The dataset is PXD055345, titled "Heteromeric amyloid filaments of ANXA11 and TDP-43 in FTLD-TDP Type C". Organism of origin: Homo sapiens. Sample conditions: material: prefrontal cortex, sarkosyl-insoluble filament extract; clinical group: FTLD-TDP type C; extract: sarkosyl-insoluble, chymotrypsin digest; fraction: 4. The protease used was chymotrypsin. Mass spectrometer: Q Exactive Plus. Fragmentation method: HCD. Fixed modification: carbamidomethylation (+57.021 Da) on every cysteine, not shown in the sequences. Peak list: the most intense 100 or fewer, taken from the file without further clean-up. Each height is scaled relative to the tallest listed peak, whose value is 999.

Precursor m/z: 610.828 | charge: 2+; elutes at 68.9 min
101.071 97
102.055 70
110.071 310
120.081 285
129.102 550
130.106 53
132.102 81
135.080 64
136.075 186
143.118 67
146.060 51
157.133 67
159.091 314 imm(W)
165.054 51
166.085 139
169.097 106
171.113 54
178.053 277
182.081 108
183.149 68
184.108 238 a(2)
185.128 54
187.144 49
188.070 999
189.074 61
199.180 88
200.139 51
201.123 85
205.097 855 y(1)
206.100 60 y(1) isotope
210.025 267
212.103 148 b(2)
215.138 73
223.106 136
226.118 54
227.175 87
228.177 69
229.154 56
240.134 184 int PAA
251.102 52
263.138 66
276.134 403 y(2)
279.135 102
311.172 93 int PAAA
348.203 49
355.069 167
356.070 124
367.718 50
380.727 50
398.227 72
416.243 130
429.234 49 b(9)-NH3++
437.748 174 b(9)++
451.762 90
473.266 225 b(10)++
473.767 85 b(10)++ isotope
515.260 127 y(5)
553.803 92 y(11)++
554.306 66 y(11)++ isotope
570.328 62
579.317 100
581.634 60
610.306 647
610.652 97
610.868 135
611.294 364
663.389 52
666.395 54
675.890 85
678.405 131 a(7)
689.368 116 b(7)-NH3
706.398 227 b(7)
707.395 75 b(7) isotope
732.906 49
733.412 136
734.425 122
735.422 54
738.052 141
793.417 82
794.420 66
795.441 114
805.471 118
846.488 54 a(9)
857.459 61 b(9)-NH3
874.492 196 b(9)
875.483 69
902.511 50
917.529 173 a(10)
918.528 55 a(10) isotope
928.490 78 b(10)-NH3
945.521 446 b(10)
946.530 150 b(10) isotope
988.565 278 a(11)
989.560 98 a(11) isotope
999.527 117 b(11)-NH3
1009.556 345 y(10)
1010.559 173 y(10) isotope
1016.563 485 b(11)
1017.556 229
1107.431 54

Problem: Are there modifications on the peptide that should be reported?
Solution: None to report.

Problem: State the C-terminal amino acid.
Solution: Tryptophan, symbol W.

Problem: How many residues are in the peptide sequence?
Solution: Length: 12 residues.

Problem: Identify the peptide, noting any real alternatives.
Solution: NPPGRALPAAAW
Match probability: 0.99

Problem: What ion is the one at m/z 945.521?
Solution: That peak, m/z 945.521, is b(10): the first 10 residues (NPPGRALPAA), charge 1+.

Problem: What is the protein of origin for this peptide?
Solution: Ribosomal oxygenase 1 (RIOX1, Q9H6W3), residues 276 to 287.